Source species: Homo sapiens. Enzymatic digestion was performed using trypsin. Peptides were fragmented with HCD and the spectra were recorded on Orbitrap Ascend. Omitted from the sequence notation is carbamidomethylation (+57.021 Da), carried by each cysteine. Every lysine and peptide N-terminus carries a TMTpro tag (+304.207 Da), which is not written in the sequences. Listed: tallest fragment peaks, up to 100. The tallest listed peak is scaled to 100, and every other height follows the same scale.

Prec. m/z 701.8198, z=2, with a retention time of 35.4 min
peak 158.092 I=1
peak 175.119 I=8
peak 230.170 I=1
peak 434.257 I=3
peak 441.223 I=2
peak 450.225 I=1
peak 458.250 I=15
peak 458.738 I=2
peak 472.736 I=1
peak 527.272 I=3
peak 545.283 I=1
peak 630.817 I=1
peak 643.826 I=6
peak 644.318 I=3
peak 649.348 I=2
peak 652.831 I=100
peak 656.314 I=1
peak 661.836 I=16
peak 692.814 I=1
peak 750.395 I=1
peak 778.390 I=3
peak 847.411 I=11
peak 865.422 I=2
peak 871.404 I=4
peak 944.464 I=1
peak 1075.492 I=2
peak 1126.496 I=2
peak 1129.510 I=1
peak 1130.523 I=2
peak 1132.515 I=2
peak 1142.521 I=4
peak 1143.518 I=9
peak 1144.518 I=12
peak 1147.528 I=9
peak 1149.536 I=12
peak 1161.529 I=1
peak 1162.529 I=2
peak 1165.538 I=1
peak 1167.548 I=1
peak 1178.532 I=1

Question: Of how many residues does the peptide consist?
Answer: Its length is 8 residues.

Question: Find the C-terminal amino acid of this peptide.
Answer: Arginine, written R.

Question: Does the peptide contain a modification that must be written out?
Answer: Yes, the peptide bears phosphorylation on S5.

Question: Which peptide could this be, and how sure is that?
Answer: ETNES[Phospho]PWR
Confidence: 0.99

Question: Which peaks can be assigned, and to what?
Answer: [(652.831, "precursor-98^2"), (458.250, "y(3)"), (847.411, "b(5)-98"), (175.119, "y(1)"), (871.404, "y(7)-98"), (434.257, "b(1)"), (527.272, "y(4)-98"), (778.390, "b(4)"), (649.348, "b(3)"), (441.223, "y(3)-17"), (692.814, "precursor-18^2"), (158.092, "y(1)-17"), (656.314, "y(5)-98"), (750.395, "a(4)"), (944.464, "b(6)-98")]

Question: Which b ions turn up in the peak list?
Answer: b1, b3 and b4.

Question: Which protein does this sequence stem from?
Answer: Glucocorticoid receptor (NR3C1, P04150), residues 207 to 214.